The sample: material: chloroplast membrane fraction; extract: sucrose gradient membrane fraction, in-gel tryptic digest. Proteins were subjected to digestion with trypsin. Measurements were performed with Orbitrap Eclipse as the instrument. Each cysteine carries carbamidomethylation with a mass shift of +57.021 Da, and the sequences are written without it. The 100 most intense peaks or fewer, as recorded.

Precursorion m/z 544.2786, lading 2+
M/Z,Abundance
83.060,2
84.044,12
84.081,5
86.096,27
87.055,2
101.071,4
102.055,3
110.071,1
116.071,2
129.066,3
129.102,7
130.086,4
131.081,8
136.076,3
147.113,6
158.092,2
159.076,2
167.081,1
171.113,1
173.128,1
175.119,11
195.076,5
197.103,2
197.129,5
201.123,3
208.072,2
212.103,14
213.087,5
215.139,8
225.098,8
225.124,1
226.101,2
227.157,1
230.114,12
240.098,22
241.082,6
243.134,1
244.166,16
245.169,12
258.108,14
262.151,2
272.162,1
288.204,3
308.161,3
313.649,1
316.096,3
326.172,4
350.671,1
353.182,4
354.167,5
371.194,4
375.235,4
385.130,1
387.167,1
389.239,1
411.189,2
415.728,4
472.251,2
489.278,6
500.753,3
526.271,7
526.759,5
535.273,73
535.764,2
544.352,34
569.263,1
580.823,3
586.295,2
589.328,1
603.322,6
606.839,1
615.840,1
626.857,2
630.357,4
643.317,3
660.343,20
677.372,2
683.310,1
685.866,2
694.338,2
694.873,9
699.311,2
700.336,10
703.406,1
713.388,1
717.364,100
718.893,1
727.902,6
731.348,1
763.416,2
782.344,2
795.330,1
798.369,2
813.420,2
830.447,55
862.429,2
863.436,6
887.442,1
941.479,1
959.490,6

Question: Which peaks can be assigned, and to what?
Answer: 175.119 (y1+ +R); 288.204 (y2+ +L); 375.235 (y3+ +S); 489.278 (y4+ +N); 603.322 (y5+ +N); 660.343 (y6+ +G); 717.364 (y7+ +G); 830.447 (y8+ +I); 415.728 (y8++); 959.490 (y9+ +E); 258.108 (b2+ +QE); 371.194 (b3+ +I); 158.092 (y1-NH3+); 472.251 (y4-NH3+); 586.295 (y5-NH3+); 643.317 (y6-NH3+); 700.336 (y7-NH3+); 350.671 (y7-NH3++); 813.420 (y8-NH3+); 941.479 (y9-H2O+); 240.098 (b2-H2O+); 241.082 (b2-NH3+); 353.182 (b3-H2O+); 354.167 (b3-NH3+); 411.189 (b4-NH3+); 782.344 (b8-H2O+); 101.071 (a1+); 230.114 (a2+); 535.273 (prec-H2O++); 535.764 (prec-NH3++); 171.113 (internal IG); 173.128 (internal SL-CO); 201.123 (internal SL); 215.139 (internal EI-CO); 225.124 (internal EI-H2O); 243.134 (internal EI); 84.044 (Imm-E-H2O); 86.096 (Imm-L/I); 87.055 (Imm-N); 102.055 (Imm-E)

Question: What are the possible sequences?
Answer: QEIGGNNSLR
Reliability: very high, 99%

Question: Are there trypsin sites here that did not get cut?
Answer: None present.

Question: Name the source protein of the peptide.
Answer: Peroxisomal nicotinamide adenine dinucleotide carrier (KIW84_063108, A0A9D4W6T9, Pisum sativum), residues 297 to 306.